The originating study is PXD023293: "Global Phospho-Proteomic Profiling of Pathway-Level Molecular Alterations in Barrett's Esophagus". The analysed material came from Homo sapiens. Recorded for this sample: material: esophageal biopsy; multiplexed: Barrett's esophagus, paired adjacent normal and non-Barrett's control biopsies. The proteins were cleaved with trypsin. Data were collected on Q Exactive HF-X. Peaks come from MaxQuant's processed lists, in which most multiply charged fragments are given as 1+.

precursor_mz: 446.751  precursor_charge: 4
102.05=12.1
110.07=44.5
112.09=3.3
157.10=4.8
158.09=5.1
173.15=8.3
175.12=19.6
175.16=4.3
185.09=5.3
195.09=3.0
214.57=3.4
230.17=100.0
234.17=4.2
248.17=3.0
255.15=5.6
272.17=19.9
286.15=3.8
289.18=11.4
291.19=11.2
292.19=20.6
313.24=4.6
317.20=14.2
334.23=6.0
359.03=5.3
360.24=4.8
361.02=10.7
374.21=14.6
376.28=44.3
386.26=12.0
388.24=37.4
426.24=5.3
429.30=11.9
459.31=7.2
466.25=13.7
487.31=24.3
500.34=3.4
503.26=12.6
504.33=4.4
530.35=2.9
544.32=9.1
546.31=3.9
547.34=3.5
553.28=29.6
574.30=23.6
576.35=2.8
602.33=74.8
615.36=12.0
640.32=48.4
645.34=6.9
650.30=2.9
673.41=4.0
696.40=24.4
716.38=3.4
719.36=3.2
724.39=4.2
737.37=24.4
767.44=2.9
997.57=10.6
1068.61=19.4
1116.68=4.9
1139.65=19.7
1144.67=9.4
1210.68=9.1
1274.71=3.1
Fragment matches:
175.12 → y1
374.21 → y3
503.26 → y4
640.32 → y5
997.57 → y6
1068.61 → y7
1139.65 → y8
1210.68 → y9
317.20 → b1
574.30 → b3
645.34 → b4
716.38 → b5
1144.67 → b7
158.09 → y1-NH3
286.15 → y2-NH3
546.31 → a3
1116.68 → a7
500.34 → int(AAK[TMT6plex])
102.05 → imm. E
110.07 → imm. H
112.09 → imm. R-NH3
230.17 → intact tag
First choice: [TMT6plex]-SQEAAAK[TMT6plex]HEAQR
Probability: 0.99
Share of listed intensity explained: 44%
Protein match: Major vault protein (MVP, Q14764)
Species: Homo sapiens
Order not shown by the fragments: Q2-E3, A10-Q11